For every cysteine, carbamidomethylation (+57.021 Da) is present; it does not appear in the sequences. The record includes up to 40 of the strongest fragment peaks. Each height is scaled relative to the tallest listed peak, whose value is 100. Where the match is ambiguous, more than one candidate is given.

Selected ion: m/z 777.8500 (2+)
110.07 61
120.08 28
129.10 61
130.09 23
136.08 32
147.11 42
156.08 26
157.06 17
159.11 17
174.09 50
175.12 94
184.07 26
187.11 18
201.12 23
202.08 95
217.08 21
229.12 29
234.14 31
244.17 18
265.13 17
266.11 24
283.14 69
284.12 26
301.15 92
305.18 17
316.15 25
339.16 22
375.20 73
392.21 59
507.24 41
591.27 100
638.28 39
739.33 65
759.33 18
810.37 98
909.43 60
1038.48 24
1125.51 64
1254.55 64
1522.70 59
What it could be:
1) NSIESEVGTMDSASK [98%]
Molecular formula: C61H103N17O28S
Mass error: -1.6 ppm
Matched intensity: 32%
Bond coverage: 8 of 14
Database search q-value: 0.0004
From protein: Uncharacterized protein LOC118261880 isoform X1 (LOC118261880, A0A9R0CTI2)
Neutral mass: 1553.685 Da
Order taken from the database: N1-S2, I3-G8
Assignments: 129.10 (y1-H2O), 130.09 (y1-NH3), 147.11 (y1), 174.09 (a2), 184.07 (b2-H2O), 202.08 (b2), 234.14 (y2), 305.18 (y3), 316.15 (int(SEV)), 392.21 (y4), 507.24 (y5), 638.28 (y6), 739.33 (y7)

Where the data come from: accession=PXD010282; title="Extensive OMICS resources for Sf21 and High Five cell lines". Organisms in this study: Spodoptera frugiperda and Trichoplusia ni. Sample details: strain: Sf21; material: cells; extract: tryptic peptides, high pH reversed-phase prefractionated; method: MaxQuant Andromeda peak list, HCD FTMS. Enzymatic digestion was performed using trypsin. Processing: isotope clusters collapsed and converted to charge 1; other peaks left as measured.